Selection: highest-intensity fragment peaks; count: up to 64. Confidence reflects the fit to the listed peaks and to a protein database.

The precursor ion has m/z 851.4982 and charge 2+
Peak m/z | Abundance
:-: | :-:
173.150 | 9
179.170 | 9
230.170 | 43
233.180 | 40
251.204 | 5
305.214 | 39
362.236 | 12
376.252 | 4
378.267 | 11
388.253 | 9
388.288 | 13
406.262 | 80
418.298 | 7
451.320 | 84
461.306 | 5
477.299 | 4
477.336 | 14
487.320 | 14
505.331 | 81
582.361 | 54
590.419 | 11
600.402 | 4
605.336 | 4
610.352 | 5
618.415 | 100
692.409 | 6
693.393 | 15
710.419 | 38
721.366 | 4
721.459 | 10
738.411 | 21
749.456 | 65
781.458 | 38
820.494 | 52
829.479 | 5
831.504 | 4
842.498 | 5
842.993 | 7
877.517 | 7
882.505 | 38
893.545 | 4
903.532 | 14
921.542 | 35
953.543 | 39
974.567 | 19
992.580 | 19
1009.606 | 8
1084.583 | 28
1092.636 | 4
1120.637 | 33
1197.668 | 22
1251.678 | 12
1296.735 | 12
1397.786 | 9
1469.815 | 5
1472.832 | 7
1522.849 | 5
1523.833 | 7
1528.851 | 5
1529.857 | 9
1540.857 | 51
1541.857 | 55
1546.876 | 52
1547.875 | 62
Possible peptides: {"[TMTpro]-TVLMATAQMK[TMTpro]": "99%"}
PTMs: a TMTpro tag on the N-terminus and a TMTpro tag on K10; Monoisotopic mass: 1700.9814 Da; Mass error: +0.2 ppm; Explained intensity: 67%; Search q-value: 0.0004; Neutral mass: 1700.982 Da; Order not fixed by the main ion series: none
What each peak is:
whole tag: 305.214
a1: 378.267
b1: 406.262
y1: 451.320
a2: 477.336
b2-H2O: 487.320
b2: 505.331
y2: 582.361
a3: 590.419
b3-H2O: 600.402
b3: 618.415
y3-H2O: 692.409
y3-NH3: 693.393
y3: 710.419
a4: 721.459
b4: 749.456
y4: 781.458
b5: 820.494
p-H2O++: 842.498
p-NH3++: 842.993
y5: 882.505
a6: 893.545
b6-H2O: 903.532
b6: 921.542
y6: 953.543
b7-H2O: 974.567
b7: 992.580
y7: 1084.583
a8: 1092.636
b8: 1120.637
y8: 1197.668
b9: 1251.678
y9: 1296.735

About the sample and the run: Sample source (organism): Homo sapiens. Cells heated 3 min at 8 temperatures (41–63 °C), freeze-thaw lysis, soluble fraction digested with Lys-C/trypsin, TMTpro 16-plex labeled (two cell lines per set), HiRIEF fractionation (pI 3-10), nanoLC C18 on Q Exactive HF, DDA top5 HCD. Recorded for this sample: material: cells; health: childhood B cell precursor acute lymphoblastic leukemia; extract: soluble protein after heat treatment; fraction: 56. Proteins were cut into peptides with trypsin. Which instrument and fragmentation? Q Exactive HF and HCD.